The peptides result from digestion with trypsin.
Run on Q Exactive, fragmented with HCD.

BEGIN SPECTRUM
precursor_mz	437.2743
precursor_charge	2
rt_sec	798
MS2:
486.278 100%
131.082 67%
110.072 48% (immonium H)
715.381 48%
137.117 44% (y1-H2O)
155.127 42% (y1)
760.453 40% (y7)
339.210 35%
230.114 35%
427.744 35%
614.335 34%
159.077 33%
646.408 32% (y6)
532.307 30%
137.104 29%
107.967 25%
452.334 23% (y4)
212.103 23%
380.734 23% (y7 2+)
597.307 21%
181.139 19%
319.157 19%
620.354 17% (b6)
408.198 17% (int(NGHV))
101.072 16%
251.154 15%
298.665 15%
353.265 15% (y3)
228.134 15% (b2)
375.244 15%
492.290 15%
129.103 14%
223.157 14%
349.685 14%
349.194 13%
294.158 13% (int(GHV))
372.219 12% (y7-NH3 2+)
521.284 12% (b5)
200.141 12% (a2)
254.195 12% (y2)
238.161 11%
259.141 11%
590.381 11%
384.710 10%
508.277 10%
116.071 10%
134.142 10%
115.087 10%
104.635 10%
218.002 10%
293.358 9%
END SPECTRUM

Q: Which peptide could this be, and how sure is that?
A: LNGHVVVK(+8)
Confidence: 99%

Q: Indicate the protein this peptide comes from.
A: Malectin (MLEC, Q14165), residues 144 to 151.